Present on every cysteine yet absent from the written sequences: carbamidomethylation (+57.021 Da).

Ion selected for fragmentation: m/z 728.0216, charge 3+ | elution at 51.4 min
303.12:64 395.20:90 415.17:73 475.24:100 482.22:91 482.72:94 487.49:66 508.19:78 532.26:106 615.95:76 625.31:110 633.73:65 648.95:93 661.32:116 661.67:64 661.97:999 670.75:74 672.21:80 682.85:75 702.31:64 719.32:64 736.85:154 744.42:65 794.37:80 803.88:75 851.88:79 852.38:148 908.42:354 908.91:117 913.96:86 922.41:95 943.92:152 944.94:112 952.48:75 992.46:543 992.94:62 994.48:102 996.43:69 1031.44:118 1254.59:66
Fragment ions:
mz,ion
475.24,y3 +YHR
922.41,y7
736.85,y12 2+
794.37,y13 2+ +D
851.88,y14 2+ +D
908.42,y15 2+ +L
992.46,y17 2+ +PA
852.38,y14 2+ iso1
Possible identities:
#1 VVPALDDLNSHVTCSVYHR | 90%
Modifications: only the fixed ones; Calculated mass: 2181.0637 Da; Intensity explained: 30%; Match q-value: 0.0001; Specificity: one end was not made by the enzyme; Stretches of unproven order: P3-A4, L8-V12, T13-V16, Y17-R19

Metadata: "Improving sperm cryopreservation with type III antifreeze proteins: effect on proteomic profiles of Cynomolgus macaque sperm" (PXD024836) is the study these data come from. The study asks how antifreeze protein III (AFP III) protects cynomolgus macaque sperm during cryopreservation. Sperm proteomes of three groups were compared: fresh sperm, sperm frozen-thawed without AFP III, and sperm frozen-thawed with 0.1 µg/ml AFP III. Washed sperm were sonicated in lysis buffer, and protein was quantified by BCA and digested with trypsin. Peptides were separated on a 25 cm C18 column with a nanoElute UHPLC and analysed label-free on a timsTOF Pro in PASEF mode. Sample conditions: organism: Macaca fascicularis; material: sperm. Peptides were produced with trypsin as the protease. Mass spectrometer used: timsTOF Pro.